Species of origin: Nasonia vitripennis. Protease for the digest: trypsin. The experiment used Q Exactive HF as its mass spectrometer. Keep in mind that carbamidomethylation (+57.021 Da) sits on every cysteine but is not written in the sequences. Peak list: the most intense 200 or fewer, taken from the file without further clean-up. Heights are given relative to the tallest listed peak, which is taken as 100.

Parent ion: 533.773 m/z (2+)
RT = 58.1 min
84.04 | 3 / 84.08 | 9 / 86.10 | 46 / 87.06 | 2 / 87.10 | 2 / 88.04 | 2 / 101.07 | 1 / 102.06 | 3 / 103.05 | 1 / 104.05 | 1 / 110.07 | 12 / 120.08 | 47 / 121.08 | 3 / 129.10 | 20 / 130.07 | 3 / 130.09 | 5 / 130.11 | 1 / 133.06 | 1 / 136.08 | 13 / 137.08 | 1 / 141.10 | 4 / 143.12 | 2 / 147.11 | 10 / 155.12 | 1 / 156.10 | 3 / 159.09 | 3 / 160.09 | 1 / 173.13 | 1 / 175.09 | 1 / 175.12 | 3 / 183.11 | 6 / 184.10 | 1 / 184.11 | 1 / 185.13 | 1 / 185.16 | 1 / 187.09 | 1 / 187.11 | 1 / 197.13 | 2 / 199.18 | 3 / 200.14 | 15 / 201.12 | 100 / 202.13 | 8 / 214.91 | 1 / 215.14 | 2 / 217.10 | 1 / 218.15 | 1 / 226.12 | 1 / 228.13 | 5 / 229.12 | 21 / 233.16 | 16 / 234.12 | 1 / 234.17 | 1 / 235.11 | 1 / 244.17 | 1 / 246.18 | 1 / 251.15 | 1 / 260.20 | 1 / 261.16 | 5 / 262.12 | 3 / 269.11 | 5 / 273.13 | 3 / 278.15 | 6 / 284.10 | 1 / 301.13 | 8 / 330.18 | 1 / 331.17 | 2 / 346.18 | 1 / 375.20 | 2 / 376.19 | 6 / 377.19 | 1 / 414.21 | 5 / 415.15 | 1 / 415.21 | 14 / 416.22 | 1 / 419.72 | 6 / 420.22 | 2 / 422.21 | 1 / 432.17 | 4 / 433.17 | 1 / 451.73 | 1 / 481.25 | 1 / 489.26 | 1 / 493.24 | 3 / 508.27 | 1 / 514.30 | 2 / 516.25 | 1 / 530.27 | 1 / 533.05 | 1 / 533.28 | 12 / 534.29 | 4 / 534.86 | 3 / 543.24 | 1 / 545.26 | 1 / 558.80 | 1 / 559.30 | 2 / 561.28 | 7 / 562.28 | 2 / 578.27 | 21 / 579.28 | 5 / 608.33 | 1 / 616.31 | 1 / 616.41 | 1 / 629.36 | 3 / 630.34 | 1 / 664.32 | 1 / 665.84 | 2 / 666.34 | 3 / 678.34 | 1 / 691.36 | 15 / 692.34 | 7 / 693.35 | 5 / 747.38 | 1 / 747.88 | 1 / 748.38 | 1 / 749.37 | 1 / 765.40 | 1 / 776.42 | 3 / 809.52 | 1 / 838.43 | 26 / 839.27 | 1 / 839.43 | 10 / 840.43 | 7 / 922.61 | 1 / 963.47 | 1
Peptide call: DIFIYHMK, near certain
Modified residues: none | Share of listed intensity explained: 75% | Cleavages seen: 6 of 7
Assigned peaks:
a2: 201.12
imm F: 120.08
imm L/I: 86.10
y6: 838.43
y4: 578.27
b2: 229.12
y1-H2O: 129.10
IF-CO internal: 233.16
y5: 691.36
y3: 415.21
imm Y: 136.08
imm H: 110.07
y1: 147.11
y6 iso1: 839.43
imm K-NH3: 84.08
a2 iso1: 202.13
YH internal: 301.13
FIYH internal: 561.28
y6 iso2: 840.43
y2: 278.15
y6^2: 419.72
b3: 376.19
IYH internal: 414.21
y4 iso1: 579.28
IF internal: 261.16
y1-NH3: 130.09
HM internal: 269.11
YHM internal: 432.17
YH-CO internal: 273.13
imm F iso1: 121.08
a1: 88.04
imm L/I iso1: 87.10
FIYH internal iso1: 562.28
y6^2 iso1: 420.22
IYHM internal: 545.26
IF-CO internal iso1: 234.17
y5^2: 346.18
y1-H2O iso1: 130.11
imm Y iso1: 137.08
y3 iso1: 416.22
YHM internal iso1: 433.17
imm M: 104.05
b3 iso1: 377.19